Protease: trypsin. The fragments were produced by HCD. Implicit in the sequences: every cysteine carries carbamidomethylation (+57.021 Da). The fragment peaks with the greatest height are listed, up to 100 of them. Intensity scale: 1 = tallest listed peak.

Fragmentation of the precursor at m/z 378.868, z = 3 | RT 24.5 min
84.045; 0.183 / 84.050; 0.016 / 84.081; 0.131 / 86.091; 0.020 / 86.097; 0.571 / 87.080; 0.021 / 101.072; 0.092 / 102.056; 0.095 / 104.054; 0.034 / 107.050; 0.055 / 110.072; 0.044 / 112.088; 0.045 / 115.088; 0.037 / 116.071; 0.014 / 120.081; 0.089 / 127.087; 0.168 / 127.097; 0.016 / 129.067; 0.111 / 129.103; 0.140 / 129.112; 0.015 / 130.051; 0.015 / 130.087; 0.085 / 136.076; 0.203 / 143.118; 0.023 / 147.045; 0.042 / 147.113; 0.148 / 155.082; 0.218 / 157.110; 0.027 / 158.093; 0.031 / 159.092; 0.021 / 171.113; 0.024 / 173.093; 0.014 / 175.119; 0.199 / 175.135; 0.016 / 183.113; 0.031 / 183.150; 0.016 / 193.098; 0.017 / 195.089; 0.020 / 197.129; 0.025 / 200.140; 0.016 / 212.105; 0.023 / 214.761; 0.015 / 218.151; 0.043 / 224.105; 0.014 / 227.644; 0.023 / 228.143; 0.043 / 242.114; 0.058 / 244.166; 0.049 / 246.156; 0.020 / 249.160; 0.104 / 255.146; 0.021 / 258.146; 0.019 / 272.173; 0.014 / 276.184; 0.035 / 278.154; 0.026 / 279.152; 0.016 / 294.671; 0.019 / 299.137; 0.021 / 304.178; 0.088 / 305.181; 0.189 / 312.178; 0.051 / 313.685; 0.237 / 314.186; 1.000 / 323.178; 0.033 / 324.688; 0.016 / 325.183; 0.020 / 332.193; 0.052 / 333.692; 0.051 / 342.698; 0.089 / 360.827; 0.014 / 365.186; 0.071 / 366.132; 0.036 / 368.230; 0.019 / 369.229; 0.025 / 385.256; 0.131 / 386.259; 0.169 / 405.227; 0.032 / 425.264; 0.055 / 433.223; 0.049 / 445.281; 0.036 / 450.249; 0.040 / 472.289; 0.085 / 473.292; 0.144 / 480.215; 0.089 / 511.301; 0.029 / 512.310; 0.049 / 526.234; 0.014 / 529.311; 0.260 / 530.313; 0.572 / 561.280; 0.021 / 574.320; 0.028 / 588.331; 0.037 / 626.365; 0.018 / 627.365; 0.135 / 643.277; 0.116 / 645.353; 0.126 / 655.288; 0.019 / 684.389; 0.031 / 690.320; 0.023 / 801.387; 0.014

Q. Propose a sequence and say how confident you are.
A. RFEQEINAK - 99%

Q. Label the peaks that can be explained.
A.
84.05: immonium E-H2O
84.08: immonium K-NH3
86.10: immonium L/I
101.07: immonium Q
102.06: immonium E
112.09: immonium R-NH3
120.08: immonium F
129.10: y(1)-H2O
129.11: a(1)
130.09: y(1)-NH3
147.11: y(1)
200.14: y(2)-H2O
218.15: y(2)
276.18: a(2)
279.15: y(5)-NH3²⁺
304.18: b(2)
332.19: y(3)
405.23: a(3)
433.22: b(3)
445.28: y(4)
561.28: b(4)
574.32: y(5)
690.32: b(5)
Further peaks fit a co-eluting peptide: AGPGSPLR (2+), giving b(2) 129.07, y(1) 175.12, y(3) 385.26, y(4) 472.29, y(5) 529.31, y(6) 626.37